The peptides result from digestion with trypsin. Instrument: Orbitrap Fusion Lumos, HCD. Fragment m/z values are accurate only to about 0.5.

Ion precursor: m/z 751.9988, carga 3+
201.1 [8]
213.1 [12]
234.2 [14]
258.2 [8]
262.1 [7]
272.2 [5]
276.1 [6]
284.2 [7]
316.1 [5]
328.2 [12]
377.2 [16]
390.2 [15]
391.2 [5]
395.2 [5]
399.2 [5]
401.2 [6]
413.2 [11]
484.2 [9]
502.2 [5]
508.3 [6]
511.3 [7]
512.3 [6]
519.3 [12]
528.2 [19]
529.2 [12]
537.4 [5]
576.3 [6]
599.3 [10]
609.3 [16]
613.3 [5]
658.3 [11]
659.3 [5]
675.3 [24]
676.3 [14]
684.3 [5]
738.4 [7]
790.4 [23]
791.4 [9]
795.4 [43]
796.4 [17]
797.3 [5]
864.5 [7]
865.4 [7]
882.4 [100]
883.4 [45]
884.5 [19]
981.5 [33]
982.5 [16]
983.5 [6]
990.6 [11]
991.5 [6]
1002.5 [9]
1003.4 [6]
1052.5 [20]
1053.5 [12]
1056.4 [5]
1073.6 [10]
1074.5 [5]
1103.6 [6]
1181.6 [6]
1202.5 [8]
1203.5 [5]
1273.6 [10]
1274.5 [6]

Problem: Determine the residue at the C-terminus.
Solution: K (lysine).

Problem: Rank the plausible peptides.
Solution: NFQEGVDPDAEAVSGETMTEK
Certainty: 0.99
Could also be: none

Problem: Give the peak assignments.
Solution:
234.2 → a2
258.2 → y2-18
262.1 → b2
276.1 → y2
377.2 → y3
390.2 → b3
391.2 → b3 M+1
502.2 → b4-17
508.3 → y4
519.3 → b4
528.2 → b10-18^2
537.4 → b10^2
576.3 → b5
609.3 → y5
658.3 → b6-17
659.3 → b6-17 M+1
675.3 → b6
676.3 → b6 M+1
684.3 → y13^2
738.4 → y6
790.4 → b7 or y15^2
795.4 → y7
796.4 → y7 M+1
864.5 → y8-18
882.4 → y8
883.4 → y8 M+1
981.5 → y9
982.5 → y9 M+1
1002.5 → b9
1003.4 → b9 M+1
1052.5 → y10
1053.5 → y10 M+1
1056.4 → b10-17
1073.6 → b10
1074.5 → b10 M+1
1181.6 → y11
1202.5 → b11
1203.5 → b11 M+1
1273.6 → b12
1274.5 → b12 M+1

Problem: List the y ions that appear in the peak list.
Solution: y2, y3, y4, y5, y6, y7, y8, y9, y10, y11 and y13.

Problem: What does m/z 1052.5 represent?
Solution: You are looking at y10 at m/z 1052.5, which corresponds to the last 10 residues (AVSGETMTEK), charge 1+.

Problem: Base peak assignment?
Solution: m/z 882.4 is assigned as y8, that is, the last 8 residues (SGETMTEK), charge 1+.

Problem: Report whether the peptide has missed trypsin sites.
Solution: There are none.